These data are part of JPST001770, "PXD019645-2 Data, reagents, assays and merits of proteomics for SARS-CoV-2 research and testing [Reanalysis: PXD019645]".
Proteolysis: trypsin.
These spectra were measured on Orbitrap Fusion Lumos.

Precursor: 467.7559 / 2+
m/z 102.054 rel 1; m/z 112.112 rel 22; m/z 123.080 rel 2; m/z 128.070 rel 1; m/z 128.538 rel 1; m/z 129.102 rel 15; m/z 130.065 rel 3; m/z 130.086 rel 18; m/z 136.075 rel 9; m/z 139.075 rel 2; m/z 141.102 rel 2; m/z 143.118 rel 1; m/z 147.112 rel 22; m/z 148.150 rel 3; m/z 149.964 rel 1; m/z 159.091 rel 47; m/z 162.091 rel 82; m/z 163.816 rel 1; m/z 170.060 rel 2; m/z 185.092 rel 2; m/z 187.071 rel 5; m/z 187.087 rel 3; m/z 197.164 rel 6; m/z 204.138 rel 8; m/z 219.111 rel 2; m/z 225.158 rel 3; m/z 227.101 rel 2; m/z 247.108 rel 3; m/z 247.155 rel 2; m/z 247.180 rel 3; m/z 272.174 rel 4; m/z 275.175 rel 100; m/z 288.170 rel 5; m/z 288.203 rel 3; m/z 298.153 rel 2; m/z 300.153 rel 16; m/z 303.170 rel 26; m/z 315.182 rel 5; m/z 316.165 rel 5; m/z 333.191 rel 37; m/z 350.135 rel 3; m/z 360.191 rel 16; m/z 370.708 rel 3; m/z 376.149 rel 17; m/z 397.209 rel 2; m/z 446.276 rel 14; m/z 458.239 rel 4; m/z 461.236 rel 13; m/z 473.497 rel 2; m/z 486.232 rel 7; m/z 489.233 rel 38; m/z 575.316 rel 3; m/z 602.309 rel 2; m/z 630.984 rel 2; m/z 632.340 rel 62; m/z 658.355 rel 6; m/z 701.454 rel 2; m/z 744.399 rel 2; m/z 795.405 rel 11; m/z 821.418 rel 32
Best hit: LM[Oxidation]DLLWK, probability 0.85 / LM[Oxidation]DILWK, probability 0.10
Mods: oxidation on M2 | Theoretical neutral mass: 933.4994 Da | Precursor error: -2.3 ppm | Intensity explained: 35% | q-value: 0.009 | Neutral mass: 933.497 Da
Ions assigned (top candidate):
- 147.112: y1
- 333.191: y2
- 446.276: y3
- 821.418: y6
- 376.149: b3
- 489.233: b4
- 129.102: y1-H2O
- 130.086: y1-NH3
- 315.182: y2-H2O
- 316.165: y2-NH3
- 159.091: imm(W)